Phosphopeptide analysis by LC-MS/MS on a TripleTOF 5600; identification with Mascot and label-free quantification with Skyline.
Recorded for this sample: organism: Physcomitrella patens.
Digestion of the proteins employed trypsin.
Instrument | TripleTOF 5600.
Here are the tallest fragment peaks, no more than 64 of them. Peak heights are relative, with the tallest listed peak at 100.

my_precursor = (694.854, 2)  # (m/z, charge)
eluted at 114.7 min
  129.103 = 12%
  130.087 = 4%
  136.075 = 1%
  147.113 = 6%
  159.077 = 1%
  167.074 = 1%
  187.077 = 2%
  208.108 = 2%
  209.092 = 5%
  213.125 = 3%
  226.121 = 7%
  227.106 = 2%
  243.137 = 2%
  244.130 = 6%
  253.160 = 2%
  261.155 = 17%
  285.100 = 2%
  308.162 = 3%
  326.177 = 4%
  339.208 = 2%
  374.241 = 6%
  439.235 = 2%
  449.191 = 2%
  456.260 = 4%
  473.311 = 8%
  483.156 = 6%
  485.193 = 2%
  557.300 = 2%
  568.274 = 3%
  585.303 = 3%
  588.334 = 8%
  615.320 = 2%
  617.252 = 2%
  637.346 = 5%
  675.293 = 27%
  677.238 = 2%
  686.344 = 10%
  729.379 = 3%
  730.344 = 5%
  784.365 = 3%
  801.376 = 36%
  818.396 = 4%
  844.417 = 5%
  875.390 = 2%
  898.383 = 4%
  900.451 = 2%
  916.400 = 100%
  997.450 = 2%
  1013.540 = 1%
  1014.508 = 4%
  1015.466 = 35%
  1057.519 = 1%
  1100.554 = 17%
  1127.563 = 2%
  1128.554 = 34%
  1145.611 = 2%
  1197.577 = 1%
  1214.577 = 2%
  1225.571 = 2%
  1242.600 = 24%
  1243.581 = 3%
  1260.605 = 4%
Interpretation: DALRETDDVLNK - firm, 99%
Bonds covered: 9 of 11; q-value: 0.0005; Observed mass: 1387.693 Da; Order not shown by the fragments: A2-R4
Interpreted peaks:
  147.113 y1
  261.155 y2
  374.241 y3
  473.311 y4
  588.334 y5
  637.346 y11++
  456.260 b4
  585.303 b5
  686.344 b6
  801.376 b7
  916.400 b8
  1015.466 b9
  1128.554 b10
  1242.600 b11
  129.103 y1-H2O
  130.087 y1-NH3
  244.130 y2-NH3
  439.235 b4-NH3
  568.274 b5-NH3
  898.383 b8-H2O
  997.450 b9-H2O
  1225.571 b11-NH3
  159.077 a2
  1100.554 a10